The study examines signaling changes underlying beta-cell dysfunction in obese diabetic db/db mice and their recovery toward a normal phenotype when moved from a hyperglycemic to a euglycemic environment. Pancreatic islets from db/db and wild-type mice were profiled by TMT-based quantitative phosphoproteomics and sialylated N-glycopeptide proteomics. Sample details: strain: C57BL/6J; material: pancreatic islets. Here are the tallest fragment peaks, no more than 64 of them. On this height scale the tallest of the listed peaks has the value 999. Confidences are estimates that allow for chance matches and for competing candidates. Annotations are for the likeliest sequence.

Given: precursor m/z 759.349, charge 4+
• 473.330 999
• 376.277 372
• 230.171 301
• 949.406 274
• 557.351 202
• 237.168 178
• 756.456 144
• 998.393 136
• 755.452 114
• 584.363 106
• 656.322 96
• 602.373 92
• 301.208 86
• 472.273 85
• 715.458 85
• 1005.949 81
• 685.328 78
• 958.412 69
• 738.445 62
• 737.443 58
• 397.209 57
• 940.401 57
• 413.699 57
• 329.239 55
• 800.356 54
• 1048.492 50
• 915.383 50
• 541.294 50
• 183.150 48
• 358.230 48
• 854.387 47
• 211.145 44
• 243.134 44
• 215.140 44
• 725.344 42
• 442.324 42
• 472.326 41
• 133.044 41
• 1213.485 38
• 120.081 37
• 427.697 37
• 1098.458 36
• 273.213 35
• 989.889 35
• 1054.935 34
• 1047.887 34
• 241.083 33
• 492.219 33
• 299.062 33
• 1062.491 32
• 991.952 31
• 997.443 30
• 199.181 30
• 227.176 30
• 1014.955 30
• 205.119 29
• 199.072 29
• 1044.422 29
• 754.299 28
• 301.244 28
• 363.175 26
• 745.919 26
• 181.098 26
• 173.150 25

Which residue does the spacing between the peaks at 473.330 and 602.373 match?
That is a gap of 129.043, so it matches glutamate (E) (residue mass 129.043).

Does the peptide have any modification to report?
Yes. Mods: a TMT 6/10/11-plex tag on the N-terminus, phosphorylation on S4, phosphorylation on S6 and a TMT 6/10/11-plex tag on K22.

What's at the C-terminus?
It is lysine (K).

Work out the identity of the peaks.
y1 +K(+229.16) = 376.277; y2 +P = 473.330; y2²⁺ = 237.168; y3 +E = 602.373; y4 +L = 715.458; b1 +(+229.16)-A = 301.208; b2 +G = 358.230; b3 +N = 472.273; b5 +S(+79.97)D = 754.299; y3-H2O = 584.363; b4-H3PO4 = 541.294; b5-H3PO4 = 656.322; b16-H3PO4²⁺ = 998.393; b17-H3PO4²⁺ = 1054.935; a1 = 273.213; internal-LI-CO = 199.181; internal-LE-CO = 215.140; internal-LI = 227.176; internal-LE = 243.134; cleaved tag = 230.171

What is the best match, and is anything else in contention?
(+229.16)-AGNS(+79.97)DS(+79.97)EEDDANERVDLILEPK(+229.16)
Chance of being right: 0.99

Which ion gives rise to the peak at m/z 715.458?
Peak m/z 715.458 -> y4: the last 4 residues (LEPK), charge 1+.

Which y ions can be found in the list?
y1, y2, y3 and y4.

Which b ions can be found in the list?
b1, b2, b3 and b5.